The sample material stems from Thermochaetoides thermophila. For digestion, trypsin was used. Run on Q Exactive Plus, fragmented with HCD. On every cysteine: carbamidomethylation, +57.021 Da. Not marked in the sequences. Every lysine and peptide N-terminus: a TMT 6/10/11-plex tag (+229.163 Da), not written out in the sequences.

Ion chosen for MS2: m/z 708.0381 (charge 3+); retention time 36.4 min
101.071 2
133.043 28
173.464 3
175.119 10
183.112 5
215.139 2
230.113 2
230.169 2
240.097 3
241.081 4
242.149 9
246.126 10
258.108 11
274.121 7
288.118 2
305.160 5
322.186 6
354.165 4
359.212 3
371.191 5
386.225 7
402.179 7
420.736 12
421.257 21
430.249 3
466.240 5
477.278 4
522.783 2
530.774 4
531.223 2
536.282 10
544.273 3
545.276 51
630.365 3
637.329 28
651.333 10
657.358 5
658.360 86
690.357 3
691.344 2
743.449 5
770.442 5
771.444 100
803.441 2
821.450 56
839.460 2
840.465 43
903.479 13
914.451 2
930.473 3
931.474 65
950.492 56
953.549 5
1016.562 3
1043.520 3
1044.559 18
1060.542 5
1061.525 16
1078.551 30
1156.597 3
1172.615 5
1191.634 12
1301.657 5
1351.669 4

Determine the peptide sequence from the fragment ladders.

Precursor at m/z 708.0381 and 3+, hence neutral mass 2121.092 Da.

y ions read from the C-terminal end; the starting point is water plus a proton (19.018):
y1 175.119: +156.101 = R
y2 322.186: +147.067 = F
y3 421.257: +99.071 = V
y4 536.282: +115.025 = D
y5 637.329: +101.047 = T
y7 821.450: +184.121 = a gap consistent with A + L/I
y8 950.492: +129.042 = E
y9 1078.551: +128.059 = Q
y10 1191.634: +113.083 = L/I
y11 1351.669: +160.035 = C(+57.02)
How far from the last y ion to MH+? 770.43 = a stretch that the mass alone does not identify

b ions, from the N-terminus, starting at a proton (1.007):
b1 359.212: +358.205 = E with the terminal +229.16
b2 430.249: +71.037 = A
b3 545.276: +115.027 = D
b4 658.360: +113.084 = L/I
b5 771.444: +113.084 = L/I
b6 931.474: +160.030 = C(+57.02)
b7 1044.559: +113.085 = L/I
b8 1172.615: +128.056 = Q
b9 1301.657: +129.042 = E

Combined: EADLLCLQE[184.121]TDVFR. These steps give only the mass of each gap. L = Leu or Ile.

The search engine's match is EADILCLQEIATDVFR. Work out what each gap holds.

184.121 = IA (calculated 184.121)
Peptide mass: 2121.098 Da (calculated).

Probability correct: 0.99
Matched peaks: 771.444 = b5 | 658.360 = b4 | 931.474 = b6 | 821.450 = y7 | 950.492 = y8 | 545.276 = b3 | 1078.551 = y9 | 133.043 = immonium C(cam) | 637.329 = y5 | 421.257 = y3 | 1044.559 = b7 | 1061.525 = y9-NH3 | 903.479 = a6 | 1191.634 = y10 | 258.108 = QE internal | 536.282 = y4 | 175.119 = y1 | 246.126 = LC-CO internal | 242.149 = LQ internal | 402.179 = CLQ internal | 274.121 = LC internal | 322.186 = y2 | 1060.542 = y9-H2O | 371.191 = LQE internal | 305.160 = y2-NH3 | 743.449 = a5 | 1301.657 = b9 | 1172.615 = b8 | 530.774 = y9-H2O(2+) | 1351.669 = y11 | 630.365 = a4 | 1016.562 = a7 | 690.357 = y6-H2O | 359.212 = b1 | 240.097 = QE-H2O internal | 430.249 = b2 | 531.223 = CLQE internal | 101.071 = immonium Q | 803.441 = y7-H2O | 230.113 = QE-CO internal | 288.118 = ATD internal | 230.169 = tag ion | 691.344 = y6-NH3